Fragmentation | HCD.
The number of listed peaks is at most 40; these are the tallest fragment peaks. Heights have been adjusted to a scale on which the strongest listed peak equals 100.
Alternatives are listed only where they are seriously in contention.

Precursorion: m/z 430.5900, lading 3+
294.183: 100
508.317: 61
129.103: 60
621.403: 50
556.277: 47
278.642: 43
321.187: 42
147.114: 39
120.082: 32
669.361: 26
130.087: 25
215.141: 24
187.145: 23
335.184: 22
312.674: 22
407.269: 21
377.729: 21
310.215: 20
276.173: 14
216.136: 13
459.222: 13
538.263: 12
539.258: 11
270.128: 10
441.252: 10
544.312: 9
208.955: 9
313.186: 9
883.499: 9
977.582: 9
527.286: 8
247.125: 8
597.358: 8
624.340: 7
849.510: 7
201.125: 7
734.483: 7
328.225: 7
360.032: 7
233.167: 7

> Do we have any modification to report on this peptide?
No, nothing to report.

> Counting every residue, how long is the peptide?
Number of residues: 11.

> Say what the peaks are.
294.183 (y2); 508.317 (y4); 129.103 (y1-H2O); 621.403 (y5); 556.277 (b5); 278.642 (b5++); 147.114 (y1); 120.082 (immonium F); 669.361 (b6); 130.087 (y1-NH3); 215.141 (internal-LT); 187.145 (internal-LT-CO); 335.184 (b6++); 407.269 (y3); 310.215 (internal-ILT-H2O); 276.173 (y2-H2O); 216.136 (internal-SK); 459.222 (internal-SKQD); 538.263 (b5-H2O); 270.128 (b5-NH3++); 441.252 (b4); 313.186 (b3); 883.499 (b8); 977.582 (y8); 849.510 (y7); 734.483 (y6); 328.225 (internal-ILT)

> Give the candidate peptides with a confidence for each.
* PSKQDILTIFK (99%)

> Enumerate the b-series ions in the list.
b3, b4, b5, b6 and b8.